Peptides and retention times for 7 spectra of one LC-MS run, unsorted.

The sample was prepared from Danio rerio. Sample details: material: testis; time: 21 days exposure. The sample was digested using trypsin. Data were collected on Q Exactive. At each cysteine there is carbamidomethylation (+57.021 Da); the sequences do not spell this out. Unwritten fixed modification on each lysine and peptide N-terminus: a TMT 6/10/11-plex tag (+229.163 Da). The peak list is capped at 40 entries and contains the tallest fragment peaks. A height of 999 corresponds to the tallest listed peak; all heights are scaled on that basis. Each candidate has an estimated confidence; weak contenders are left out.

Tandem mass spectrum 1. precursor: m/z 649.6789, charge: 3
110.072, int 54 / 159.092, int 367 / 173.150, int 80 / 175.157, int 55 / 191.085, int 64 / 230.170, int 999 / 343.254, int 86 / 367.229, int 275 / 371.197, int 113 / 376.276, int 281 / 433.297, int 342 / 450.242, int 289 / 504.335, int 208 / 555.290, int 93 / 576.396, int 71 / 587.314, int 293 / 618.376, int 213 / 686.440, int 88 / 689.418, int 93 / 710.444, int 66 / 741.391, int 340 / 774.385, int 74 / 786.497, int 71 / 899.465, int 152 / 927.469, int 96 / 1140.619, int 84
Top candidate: HYGPGWLSMANAGK
Probability correct: 0.99
Peaks accounted for: 110.072 -> imm H | 159.092 -> imm W | 230.170 -> intact tag | 367.229 -> b1 | 371.197 -> b5^2 | 376.276 -> y1 | 433.297 -> y2 | 504.335 -> y3 | 555.290 -> b8-H2O^2 | 587.314 -> b3 | 618.376 -> y4 | 689.418 -> y5 | 741.391 -> b5 | 927.469 -> b6
Elution time: 43.3 minutes

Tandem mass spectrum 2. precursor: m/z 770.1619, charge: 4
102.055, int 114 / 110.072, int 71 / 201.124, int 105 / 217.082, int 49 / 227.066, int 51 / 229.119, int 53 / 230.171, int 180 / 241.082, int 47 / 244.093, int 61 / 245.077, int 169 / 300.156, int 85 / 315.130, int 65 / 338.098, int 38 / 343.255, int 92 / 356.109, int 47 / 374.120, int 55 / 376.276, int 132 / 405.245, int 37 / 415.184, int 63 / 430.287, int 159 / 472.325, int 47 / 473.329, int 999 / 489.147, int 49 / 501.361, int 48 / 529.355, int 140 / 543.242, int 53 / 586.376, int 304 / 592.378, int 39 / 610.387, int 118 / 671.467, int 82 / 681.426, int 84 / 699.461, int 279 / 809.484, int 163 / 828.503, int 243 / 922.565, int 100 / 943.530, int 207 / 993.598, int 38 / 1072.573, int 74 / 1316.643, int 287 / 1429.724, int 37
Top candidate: LSVGLEDEEDIIADLDQALGAAHPK
Probability correct: 0.99
Peaks accounted for: 102.055 -> imm E | 110.072 -> imm H | 201.124 -> int. DI-CO | 217.082 -> int. ED-CO | 227.066 -> int. ED-H2O | 229.119 -> int. DI | 230.171 -> intact tag | 244.093 -> int. DQ | 245.077 -> int. ED | 300.156 -> int. GLE | 315.130 -> int. DQA | 343.255 -> b1 | 356.109 -> int. EDE-H2O | 374.120 -> int. EDE | 376.276 -> y1 | 405.245 -> y6^2 | 415.184 -> int. GLED | 430.287 -> b2 | 473.329 -> y2 | 489.147 -> int. DEED | 501.361 -> a3 | 529.355 -> b3 | 586.376 -> b4 | 592.378 -> y3-H2O | 610.387 -> y3 | 671.467 -> a5 | 681.426 -> y4 | 699.461 -> b5 | 809.484 -> y6 | 828.503 -> b6 | 922.565 -> y7 | 943.530 -> b7 | 993.598 -> y8 | 1072.573 -> b8 | 1316.643 -> b10 | 1429.724 -> b11
Elution time: 121.3 minutes

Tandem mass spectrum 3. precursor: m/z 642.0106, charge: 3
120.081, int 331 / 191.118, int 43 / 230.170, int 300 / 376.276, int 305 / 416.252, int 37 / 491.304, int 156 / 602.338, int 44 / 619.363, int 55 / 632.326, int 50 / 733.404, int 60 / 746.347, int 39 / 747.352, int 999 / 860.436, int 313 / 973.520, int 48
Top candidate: WSEDILAFNQDK
Probability correct: 0.99
Peaks accounted for: 120.081 -> imm F | 230.170 -> intact tag | 376.276 -> y1 | 416.252 -> b1 | 491.304 -> y2 | 602.338 -> y3-NH3 | 619.363 -> y3 | 632.326 -> b3 | 733.404 -> y4 | 747.352 -> b4 | 860.436 -> b5 | 973.520 -> b6
Elution time: 82.6 minutes

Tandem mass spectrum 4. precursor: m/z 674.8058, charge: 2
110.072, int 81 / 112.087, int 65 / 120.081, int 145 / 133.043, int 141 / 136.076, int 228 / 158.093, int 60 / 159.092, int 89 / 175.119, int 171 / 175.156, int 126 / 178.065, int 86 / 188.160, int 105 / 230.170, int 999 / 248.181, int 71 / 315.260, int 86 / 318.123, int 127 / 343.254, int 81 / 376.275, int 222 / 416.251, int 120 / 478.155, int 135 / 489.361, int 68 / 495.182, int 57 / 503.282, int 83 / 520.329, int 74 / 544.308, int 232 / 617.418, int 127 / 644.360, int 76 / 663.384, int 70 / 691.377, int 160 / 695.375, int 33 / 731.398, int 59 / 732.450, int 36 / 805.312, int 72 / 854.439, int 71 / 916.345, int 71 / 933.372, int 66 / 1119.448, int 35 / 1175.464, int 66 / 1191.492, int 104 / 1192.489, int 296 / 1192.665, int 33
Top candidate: WQFYCCR
Probability correct: 0.99
Peaks accounted for: 112.087 -> imm R-NH3 | 120.081 -> imm F | 133.043 -> imm C(cam) | 136.076 -> imm Y | 158.093 -> y1-NH3 | 159.092 -> imm W | 175.119 -> y1 | 230.170 -> intact tag | 318.123 -> y2-NH3 | 416.251 -> b1 | 478.155 -> y3-NH3 | 495.182 -> y3 | 544.308 -> b2 | 663.384 -> a3 | 691.377 -> b3 | 805.312 -> y5 | 854.439 -> b4 | 916.345 -> y6-NH3 | 933.372 -> y6
Elution time: 40.9 minutes

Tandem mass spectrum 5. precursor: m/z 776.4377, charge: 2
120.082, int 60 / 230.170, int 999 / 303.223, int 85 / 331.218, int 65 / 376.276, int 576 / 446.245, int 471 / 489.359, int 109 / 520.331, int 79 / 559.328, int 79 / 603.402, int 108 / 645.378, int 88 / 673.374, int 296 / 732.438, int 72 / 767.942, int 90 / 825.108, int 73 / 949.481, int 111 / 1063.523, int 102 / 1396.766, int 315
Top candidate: TDLNFENLK
Probability correct: 0.99
Peaks accounted for: 120.082 -> imm F | 230.170 -> intact tag | 303.223 -> a1 | 331.218 -> b1 | 376.276 -> y1 | 446.245 -> b2 | 489.359 -> y2 | 559.328 -> b3 | 603.402 -> y3 | 645.378 -> a4 | 673.374 -> b4 | 732.438 -> y4 | 949.481 -> b6 | 1063.523 -> b7
Elution time: 48.2 minutes

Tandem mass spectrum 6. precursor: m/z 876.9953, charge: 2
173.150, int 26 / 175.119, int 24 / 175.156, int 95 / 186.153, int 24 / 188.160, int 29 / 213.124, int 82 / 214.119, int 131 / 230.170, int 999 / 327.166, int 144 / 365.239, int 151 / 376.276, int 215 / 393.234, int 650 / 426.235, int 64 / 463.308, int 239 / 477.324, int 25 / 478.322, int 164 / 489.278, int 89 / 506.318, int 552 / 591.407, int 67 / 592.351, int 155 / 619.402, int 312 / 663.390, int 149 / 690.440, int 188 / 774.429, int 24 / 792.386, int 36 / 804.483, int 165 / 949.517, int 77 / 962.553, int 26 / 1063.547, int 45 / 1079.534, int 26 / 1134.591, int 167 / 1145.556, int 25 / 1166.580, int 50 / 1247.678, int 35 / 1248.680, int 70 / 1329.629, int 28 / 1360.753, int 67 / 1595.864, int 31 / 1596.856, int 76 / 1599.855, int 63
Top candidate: YLIANASQAESK
Probability correct: 0.99
Peaks accounted for: 230.170 -> intact tag | 365.239 -> a1 | 376.276 -> y1 | 393.234 -> b1 | 463.308 -> y2 | 478.322 -> a2 | 506.318 -> b2 | 591.407 -> a3 | 592.351 -> y3 | 619.402 -> b3 | 663.390 -> y4 | 690.440 -> b4 | 804.483 -> b5 | 949.517 -> y7 | 962.553 -> b7 | 1134.591 -> y9 | 1247.678 -> y10 | 1360.753 -> y11
Elution time: 28.4 minutes

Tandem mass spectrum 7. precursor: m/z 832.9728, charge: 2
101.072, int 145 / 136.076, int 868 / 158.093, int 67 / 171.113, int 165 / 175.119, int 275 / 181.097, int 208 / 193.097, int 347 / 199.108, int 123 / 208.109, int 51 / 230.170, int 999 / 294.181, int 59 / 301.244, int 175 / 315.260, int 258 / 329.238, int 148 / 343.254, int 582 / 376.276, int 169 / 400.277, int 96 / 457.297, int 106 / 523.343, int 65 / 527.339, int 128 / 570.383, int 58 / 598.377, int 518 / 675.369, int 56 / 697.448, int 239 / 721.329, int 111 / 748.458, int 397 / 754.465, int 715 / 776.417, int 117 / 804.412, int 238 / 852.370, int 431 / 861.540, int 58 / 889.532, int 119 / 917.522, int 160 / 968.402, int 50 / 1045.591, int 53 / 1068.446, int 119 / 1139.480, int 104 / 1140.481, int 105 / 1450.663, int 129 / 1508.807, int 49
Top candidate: VAGMSELPGAFK
Probability correct: 0.99
Peaks accounted for: 230.170 -> intact tag | 301.244 -> a1 | 329.238 -> b1 | 376.276 -> y1 | 400.277 -> b2 | 457.297 -> b3 | 523.343 -> y2 | 675.369 -> b5 | 748.458 -> y5 | 776.417 -> a6 | 804.412 -> b6 | 861.540 -> y6
Further peaks fit a co-eluting peptide: IPSAVGYQPTLATDMGTMQER (3+, m/z 832.42): 175.119 -> y1 | 527.339 -> b3 | 598.377 -> b4 | 697.448 -> b5 | 721.329 -> y6 | 754.465 -> b6 | 852.370 -> y7 | 1045.591 -> b8 | 1068.446 -> y9 | 1139.480 -> y10 | 1450.663 -> y13
Elution time: 57.1 minutes